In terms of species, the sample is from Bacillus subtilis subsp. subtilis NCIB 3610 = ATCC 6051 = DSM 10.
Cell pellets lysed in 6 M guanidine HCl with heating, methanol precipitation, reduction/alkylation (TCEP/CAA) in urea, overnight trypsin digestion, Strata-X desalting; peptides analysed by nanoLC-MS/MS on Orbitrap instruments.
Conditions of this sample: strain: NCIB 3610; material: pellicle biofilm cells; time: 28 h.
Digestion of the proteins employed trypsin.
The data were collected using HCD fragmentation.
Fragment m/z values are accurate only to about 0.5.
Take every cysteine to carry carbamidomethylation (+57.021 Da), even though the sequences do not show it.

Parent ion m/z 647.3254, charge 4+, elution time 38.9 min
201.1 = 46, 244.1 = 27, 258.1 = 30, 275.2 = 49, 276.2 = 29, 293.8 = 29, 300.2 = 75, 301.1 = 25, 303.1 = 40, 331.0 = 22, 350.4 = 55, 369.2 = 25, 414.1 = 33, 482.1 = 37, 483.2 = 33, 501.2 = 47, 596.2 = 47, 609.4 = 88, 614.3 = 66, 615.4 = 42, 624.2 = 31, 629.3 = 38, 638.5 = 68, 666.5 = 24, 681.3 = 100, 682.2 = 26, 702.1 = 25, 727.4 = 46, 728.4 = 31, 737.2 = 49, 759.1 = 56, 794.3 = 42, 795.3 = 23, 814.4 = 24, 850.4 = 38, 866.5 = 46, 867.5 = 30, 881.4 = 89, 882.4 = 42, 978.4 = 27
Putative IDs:
  IYHSLIQSGADAITMGNHTWDKK	very likely
Formula: C114H176N32O35S
Calculated mass: 2585.2697 Da
Mass error: +1.1 ppm
Share of listed intensity explained: 34%
Bonds covered: 10 of 22
Source protein: 2',3'-cyclic-nucleotide 2'-phosphodiesterase (ymdB, O31775)
Residues: 51-73
Order taken from the database: I1-H3, S8-G9, D11-I13, T14-N17, H18-D21
Matched peaks: 275.2 [y2] | 414.1 [b3] | 501.2 [b4] | 596.2 [b5-H2O] | 609.4 [y10 2+] | 614.3 [b5] | 727.4 [b6] | 759.1 [y13 2+] | 794.3 [y14 2+] | 814.4 [y6] | 866.5 [y16 2+] | 978.4 [y18-NH3 2+ or y18-H2O 2+]